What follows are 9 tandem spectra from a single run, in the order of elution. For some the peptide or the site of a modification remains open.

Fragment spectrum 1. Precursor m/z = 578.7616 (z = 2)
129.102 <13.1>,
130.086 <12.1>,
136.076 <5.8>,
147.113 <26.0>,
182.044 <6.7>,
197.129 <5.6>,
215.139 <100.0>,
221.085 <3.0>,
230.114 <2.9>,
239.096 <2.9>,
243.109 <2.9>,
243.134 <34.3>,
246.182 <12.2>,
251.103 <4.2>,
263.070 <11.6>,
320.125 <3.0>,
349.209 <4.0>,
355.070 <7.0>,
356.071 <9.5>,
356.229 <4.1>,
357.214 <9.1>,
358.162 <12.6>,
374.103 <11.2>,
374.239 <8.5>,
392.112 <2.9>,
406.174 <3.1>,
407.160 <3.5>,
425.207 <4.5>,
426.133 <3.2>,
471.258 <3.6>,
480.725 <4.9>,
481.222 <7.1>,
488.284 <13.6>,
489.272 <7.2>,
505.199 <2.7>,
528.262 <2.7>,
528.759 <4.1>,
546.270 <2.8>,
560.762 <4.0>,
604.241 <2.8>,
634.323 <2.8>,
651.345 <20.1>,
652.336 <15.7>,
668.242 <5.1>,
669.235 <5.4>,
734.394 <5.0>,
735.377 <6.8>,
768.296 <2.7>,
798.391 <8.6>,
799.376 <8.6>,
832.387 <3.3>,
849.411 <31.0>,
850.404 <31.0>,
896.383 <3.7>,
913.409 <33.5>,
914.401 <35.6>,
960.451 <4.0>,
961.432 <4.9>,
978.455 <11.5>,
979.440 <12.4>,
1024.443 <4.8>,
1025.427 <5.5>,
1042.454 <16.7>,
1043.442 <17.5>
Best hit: LEDM[Oxidation]YN[Deamidated]QVK
Confidence: 0.95
Molecular formula: C49H77N11O19S
Annotation:
129.102 y1-H2O
130.086 y1-NH3
136.076 immonium Y
147.113 y1
215.139 a2
243.134 b2
246.182 y2
263.070 internal DM[Oxidation]
356.229 y3-H2O
357.214 y3-NH3
358.162 b3
374.103 internal EDM[Oxidation]-H2O
374.239 y3
392.112 internal EDM[Oxidation]
407.160 internal YN[Deamidated]Q
426.133 internal DM[Oxidation]Y
471.258 y4-H2O
489.272 y4
505.199 b4
652.336 y5
799.376 y6
850.404 y7-CH4SO
896.383 y7-H2O
914.401 y7
979.440 y8-CH4SO
1025.427 y8-H2O
1043.442 y8

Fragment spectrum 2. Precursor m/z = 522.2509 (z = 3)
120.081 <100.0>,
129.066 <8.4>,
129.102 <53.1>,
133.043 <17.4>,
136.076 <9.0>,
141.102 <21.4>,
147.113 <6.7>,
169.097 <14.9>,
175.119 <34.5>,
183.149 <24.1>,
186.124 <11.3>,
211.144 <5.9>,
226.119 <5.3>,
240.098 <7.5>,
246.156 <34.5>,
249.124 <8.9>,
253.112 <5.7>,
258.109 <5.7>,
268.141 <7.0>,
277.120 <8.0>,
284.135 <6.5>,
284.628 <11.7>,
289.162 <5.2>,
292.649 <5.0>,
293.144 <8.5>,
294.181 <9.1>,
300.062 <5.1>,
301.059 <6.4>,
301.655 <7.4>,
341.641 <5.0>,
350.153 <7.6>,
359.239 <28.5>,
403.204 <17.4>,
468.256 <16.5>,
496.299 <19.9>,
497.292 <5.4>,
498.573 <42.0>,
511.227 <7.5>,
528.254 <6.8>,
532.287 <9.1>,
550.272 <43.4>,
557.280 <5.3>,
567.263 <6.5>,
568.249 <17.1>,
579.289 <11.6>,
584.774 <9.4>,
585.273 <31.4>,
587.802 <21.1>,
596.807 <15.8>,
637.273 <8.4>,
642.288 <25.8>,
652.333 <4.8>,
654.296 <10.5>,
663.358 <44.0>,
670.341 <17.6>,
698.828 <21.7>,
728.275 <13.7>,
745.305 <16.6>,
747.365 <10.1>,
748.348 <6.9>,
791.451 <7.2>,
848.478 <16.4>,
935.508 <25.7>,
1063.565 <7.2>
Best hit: APIDKYETC[Trioxidation]HLAR
Confidence: 0.85
Runners-up: none of these [0.15]
Molecular formula: C66H105N19O23S
Annotation:
136.076 immonium Y
141.102 a2
169.097 b2
175.119 y1
246.156 y2
359.239 y3
496.299 y4
498.573 y12^3+
584.774 y9^2+
642.288 y10^2+
698.828 y11^2+
748.348 y6

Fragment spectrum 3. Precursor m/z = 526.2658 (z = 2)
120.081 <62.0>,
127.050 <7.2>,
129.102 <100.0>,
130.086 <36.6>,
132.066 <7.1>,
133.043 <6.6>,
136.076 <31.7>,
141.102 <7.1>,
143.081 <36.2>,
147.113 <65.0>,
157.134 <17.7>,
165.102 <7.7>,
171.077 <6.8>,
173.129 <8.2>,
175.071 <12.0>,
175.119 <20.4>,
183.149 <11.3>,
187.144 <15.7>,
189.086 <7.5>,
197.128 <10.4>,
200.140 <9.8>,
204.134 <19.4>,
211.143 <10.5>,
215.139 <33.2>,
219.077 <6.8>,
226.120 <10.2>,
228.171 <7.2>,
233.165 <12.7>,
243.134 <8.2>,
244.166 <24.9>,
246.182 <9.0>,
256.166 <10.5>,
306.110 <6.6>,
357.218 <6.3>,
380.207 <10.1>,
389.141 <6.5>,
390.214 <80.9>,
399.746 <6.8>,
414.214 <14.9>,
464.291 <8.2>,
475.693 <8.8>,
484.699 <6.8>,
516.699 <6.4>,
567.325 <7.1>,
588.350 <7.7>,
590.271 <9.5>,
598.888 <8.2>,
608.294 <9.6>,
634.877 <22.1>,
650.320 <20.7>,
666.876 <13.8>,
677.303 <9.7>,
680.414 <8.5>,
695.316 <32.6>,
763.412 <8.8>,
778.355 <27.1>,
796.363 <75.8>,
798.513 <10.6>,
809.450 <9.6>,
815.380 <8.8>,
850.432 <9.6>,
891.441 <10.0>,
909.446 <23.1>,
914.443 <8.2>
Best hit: AAITSW[Dioxidation]WGK
Confidence: 0.90
Molecular formula: C49H70N12O14
Annotation:
129.102 y1-H2O
130.086 y1-NH3
143.081 b2
147.113 y1
204.134 y2
228.171 a3
256.166 b3
390.214 y3
590.271 y4-H2O
677.303 y5-H2O
695.316 y5
778.355 y6-H2O
796.363 y6
891.441 y7-H2O
909.446 y7

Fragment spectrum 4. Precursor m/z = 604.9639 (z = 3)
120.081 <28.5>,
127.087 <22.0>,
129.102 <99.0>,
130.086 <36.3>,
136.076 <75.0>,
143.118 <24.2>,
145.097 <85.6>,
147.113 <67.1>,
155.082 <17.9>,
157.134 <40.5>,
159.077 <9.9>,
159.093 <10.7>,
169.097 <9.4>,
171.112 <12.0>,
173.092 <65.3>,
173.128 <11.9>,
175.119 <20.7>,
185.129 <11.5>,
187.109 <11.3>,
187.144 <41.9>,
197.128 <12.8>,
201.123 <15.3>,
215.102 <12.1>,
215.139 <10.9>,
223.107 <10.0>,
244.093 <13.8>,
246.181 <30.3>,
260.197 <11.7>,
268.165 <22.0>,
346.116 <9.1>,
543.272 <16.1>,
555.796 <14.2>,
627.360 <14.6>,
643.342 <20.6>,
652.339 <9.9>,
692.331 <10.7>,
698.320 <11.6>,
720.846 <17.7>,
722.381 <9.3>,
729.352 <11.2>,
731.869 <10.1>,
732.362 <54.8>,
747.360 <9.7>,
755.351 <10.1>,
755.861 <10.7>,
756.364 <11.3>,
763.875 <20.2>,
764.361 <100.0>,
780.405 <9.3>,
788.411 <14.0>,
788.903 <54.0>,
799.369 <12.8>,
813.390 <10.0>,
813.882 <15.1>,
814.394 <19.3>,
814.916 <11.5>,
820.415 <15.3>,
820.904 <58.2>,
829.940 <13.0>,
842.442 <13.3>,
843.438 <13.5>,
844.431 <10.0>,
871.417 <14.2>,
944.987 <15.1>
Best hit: ATLSQRLEDM[Oxidation]YN[Deamidated]QVK
Confidence: 0.20
Runners-up: ATLSQRLEDM[Oxidation]YNQ[Deamidated]VK [0.15]; none of these [0.65]
The fragments leave the site open.
Annotation for the first candidate:
129.102 y1-H2O
130.086 y1-NH3
136.076 immonium Y
145.097 a2
147.113 y1
155.082 b2-H2O
173.092 b2
173.128 internal LS-CO
187.144 internal TL-CO
197.128 internal TL-H2O
201.123 internal LS
215.139 internal TL
244.093 internal N[Deamidated]Q
246.181 y2
268.165 b3-H2O
652.339 y5
720.846 y11^2+
732.362 y12-CH4SO^2+
755.351 y12-H2O^2+
764.361 y12^2+
788.903 y13-CH4SO^2+
799.369 y6
820.904 y13^2+
871.417 y14^2+

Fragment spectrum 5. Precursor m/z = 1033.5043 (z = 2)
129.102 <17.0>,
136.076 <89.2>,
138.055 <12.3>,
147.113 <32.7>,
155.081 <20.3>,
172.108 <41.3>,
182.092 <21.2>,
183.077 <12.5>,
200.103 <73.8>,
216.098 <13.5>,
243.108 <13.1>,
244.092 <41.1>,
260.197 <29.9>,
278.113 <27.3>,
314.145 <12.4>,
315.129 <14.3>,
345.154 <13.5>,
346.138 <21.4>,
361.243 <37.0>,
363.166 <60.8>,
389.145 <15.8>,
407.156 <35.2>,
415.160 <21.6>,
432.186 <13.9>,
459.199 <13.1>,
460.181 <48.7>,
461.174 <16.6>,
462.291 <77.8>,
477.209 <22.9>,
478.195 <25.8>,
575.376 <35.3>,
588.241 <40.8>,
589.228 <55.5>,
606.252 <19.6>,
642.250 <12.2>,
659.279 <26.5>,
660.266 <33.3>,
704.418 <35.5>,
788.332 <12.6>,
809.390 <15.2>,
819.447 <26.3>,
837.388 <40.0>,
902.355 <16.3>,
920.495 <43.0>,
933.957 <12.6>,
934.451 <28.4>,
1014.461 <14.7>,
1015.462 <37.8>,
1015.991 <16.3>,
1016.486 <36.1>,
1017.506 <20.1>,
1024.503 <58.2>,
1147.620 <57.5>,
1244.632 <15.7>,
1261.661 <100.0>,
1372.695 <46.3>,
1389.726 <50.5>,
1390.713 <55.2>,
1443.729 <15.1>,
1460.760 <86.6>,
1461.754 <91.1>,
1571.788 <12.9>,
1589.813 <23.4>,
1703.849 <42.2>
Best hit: QAYNQ[Deamidated]AQNINTDEITTLK
Confidence: 0.85
Runners-up: QAYN[Deamidated]QAQNINTDEITTLK [0.15]
The fragments leave the site open.
Molecular formula: C87H140N24O34
Annotation for the first candidate:
129.102 y1-H2O
136.076 immonium Y
147.113 y1
172.108 a2
182.092 b2-H2O
183.077 b2-NH3
200.103 b2
216.098 internal NT
243.108 internal QN
244.092 internal NQ[Deamidated]
260.197 y2
278.113 internal YN
314.145 internal AQN
315.129 internal NQ[Deamidated]A
345.154 b3-H2O
346.138 b3-NH3
361.243 y3
363.166 b3
407.156 internal YNQ[Deamidated]
459.199 b4-H2O
460.181 b4-NH3
462.291 y4
477.209 b4
478.195 internal AYNQ[Deamidated]
575.376 y5
588.241 b5-H2O
589.228 b5-NH3
606.252 b5
659.279 b6-H2O
660.266 b6-NH3
704.418 y6
819.447 y7
920.495 y8
933.957 y16^2+
1014.461 b9-H2O
1017.506 y9-NH3
1024.503 parent-H2O^2+
1147.620 y10
1244.632 y11-NH3
1261.661 y11
1372.695 y12-NH3
1389.726 y12
1443.729 y13-NH3
1460.760 y13
1461.754 y13 iso1
1571.788 y14-H2O
1589.813 y14
1703.849 y15

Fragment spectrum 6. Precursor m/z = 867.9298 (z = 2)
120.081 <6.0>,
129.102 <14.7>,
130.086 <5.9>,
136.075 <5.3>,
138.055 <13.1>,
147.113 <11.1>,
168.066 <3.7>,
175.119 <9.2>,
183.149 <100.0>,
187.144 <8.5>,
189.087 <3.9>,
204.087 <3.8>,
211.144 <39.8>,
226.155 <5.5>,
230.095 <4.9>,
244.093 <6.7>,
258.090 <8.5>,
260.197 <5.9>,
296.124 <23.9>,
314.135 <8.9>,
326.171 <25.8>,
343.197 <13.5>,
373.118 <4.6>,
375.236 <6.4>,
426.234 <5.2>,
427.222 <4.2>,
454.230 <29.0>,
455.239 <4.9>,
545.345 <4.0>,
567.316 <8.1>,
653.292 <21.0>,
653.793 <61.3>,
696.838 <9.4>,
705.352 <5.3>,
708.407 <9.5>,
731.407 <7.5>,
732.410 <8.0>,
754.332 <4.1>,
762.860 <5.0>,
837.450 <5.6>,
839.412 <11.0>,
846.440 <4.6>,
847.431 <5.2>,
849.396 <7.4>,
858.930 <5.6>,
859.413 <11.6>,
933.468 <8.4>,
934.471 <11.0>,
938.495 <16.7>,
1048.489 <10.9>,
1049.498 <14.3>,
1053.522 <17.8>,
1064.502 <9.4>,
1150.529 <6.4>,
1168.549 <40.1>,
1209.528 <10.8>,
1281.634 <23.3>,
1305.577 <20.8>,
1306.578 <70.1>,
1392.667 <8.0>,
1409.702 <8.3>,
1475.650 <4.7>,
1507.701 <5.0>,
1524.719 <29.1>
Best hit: [Delta:H(2)C(2)]-ALDQLDDTEYRELK
Confidence: 0.75
Runners-up: none of these [0.25]
Annotation:
129.102 y1-H2O
130.086 y1-NH3
136.075 immonium Y
147.113 y1
183.149 a2
211.144 b2
244.093 internal DQ
260.197 y2
326.171 b3
426.234 a4
454.230 b4
545.345 y4
567.316 b5
696.838 y11-NH3^2+
705.352 y11^2+
708.407 y5
762.860 y12^2+
837.450 y6
858.930 parent-H2O^2+
859.413 parent-NH3^2+
938.495 y7
1053.522 y8
1150.529 y9-H2O
1168.549 y9
1281.634 y10
1392.667 y11-NH3
1409.702 y11
1507.701 y12-NH3
1524.719 y12

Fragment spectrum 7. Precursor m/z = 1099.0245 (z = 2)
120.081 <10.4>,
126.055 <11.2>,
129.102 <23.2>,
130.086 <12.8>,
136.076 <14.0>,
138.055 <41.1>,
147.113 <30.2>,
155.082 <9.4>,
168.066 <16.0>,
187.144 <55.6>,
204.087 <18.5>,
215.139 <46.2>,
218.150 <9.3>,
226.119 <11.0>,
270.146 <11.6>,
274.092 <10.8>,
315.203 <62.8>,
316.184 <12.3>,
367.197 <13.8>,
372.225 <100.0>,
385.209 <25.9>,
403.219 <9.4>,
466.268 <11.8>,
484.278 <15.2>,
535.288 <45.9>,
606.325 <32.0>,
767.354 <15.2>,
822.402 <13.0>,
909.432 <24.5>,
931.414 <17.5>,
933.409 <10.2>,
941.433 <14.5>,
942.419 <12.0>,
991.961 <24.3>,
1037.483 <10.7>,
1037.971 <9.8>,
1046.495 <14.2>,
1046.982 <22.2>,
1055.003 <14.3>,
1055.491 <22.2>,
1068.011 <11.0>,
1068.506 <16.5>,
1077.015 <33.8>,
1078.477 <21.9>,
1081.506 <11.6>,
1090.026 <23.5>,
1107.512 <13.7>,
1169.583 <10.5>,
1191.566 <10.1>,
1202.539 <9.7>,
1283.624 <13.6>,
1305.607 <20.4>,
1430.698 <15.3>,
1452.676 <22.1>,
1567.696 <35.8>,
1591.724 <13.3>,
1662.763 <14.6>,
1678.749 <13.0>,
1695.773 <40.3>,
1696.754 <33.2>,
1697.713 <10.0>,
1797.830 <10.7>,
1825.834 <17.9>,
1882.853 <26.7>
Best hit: TLTSVQDFNLFSSEAYGPAK and a sodium ion in place of a proton (+21.982 Da), position not fixed by the fragments
Confidence: 0.90
Annotation:
120.081 immonium F
129.102 y1-H2O
130.086 y1-NH3
136.076 immonium Y
147.113 y1
155.082 internal GP
187.144 a2
215.139 b2
218.150 y2
226.119 internal GPA
315.203 y3
316.184 b3
372.225 y4
385.209 b4-H2O
403.219 b4
484.278 b5-H2O
535.288 y5
606.325 y6
767.354 b7
822.402 y8
909.432 y9
941.433 y17^2+
991.961 y18^2+
1090.026 parent-H2O^2+
1169.583 y11
1283.624 y12
1430.698 y13
1567.696 y14
1591.724 b14
1662.763 b15
1678.749 y15-NH3
1695.773 y15
1797.830 a16
1825.834 b16
1882.853 b17

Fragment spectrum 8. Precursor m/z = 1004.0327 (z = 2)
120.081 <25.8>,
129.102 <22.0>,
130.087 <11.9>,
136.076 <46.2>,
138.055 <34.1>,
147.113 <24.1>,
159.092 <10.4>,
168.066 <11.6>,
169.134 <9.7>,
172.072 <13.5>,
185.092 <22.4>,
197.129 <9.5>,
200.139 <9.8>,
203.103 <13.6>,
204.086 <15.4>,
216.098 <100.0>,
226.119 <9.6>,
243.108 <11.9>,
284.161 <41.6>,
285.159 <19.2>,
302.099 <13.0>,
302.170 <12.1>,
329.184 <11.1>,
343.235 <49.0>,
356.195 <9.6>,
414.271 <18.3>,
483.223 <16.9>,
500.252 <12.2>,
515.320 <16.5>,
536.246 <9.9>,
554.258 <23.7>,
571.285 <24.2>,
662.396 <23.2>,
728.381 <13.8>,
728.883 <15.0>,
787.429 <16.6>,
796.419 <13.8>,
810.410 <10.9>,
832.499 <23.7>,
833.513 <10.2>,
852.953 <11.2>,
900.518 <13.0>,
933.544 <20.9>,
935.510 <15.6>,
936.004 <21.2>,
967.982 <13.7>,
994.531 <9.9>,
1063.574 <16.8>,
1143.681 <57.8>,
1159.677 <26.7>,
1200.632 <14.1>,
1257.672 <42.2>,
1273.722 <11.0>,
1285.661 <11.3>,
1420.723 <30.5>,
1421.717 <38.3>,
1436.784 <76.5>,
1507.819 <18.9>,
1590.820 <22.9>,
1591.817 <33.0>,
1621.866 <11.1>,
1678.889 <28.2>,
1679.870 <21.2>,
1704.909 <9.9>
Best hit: TNIGNAYNP[Oxidation]LTGIFTAPVK
Confidence: 0.65
Runners-up: none of these [0.35]
Annotation:
120.081 immonium F
129.102 y1-H2O
130.087 y1-NH3
136.076 immonium Y
147.113 y1
169.134 internal PV-CO
172.072 internal GN
197.129 internal PV
216.098 b2
243.108 internal GNA
285.159 internal NIG
329.184 b3
343.235 y3
356.195 internal IGNA
414.271 y4
483.223 b5-NH3
500.252 b5
515.320 y5
554.258 b6-NH3
571.285 b6
662.396 y6
832.499 y8
933.544 y9
1159.677 y11
1273.722 y12
1436.784 y13
1507.819 y14
1621.866 y15
1678.889 y16

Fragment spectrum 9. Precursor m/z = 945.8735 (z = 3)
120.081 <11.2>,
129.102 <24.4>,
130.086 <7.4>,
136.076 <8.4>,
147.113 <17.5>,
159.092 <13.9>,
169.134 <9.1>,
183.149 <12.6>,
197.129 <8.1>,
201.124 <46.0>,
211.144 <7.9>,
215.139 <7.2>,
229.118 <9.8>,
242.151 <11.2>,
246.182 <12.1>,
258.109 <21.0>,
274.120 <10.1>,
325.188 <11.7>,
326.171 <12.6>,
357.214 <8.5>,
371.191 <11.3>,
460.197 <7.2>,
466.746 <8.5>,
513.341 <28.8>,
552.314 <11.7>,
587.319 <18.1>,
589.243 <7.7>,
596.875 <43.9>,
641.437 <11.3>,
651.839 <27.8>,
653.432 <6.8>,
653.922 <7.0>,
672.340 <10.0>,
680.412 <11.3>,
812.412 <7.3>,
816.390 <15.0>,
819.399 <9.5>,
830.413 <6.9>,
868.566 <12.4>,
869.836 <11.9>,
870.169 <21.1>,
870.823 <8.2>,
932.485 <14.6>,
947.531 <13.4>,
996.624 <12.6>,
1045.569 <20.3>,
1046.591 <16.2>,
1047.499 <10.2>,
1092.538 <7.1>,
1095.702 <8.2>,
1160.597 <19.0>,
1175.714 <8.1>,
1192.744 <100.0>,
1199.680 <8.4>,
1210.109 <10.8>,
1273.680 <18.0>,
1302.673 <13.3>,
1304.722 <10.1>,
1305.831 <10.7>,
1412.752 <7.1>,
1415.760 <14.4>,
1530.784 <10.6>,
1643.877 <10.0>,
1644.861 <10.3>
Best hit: DIPINHN[Deamidated]LELIQELPVQNLKPAVVK
Confidence: 0.60
Runners-up: DIPIN[Deamidated]HNLELIQELPVQNLKPAVVK [0.35]
The fragments leave the site open.
Annotation for the first candidate:
129.102 y1-H2O
130.086 y1-NH3
147.113 y1
169.134 internal PV-CO
183.149 internal IP-CO
197.129 internal PV
201.124 a2
211.144 internal IP
229.118 b2
242.151 internal IQ
246.182 y2
258.109 internal QE
325.188 internal PIN
326.171 b3
371.191 internal IQE
513.341 y5
552.314 internal PVQNL
596.875 y11^2+
641.437 y6
680.412 internal PVQNLK
868.566 y8
869.836 y23^3+
870.169 y23^3+ iso1
996.624 y9
1160.597 b10
1175.714 y11-NH3
1192.744 y11
1273.680 b11
1305.831 y12
1530.784 b13
1643.877 b14

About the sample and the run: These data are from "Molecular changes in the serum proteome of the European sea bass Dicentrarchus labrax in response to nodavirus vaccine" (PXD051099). Sample from Dicentrarchus labrax. Experimental condition: material: blood serum. Peptides were generated by digestion with trypsin. MS instrument: Orbitrap Exploris 480.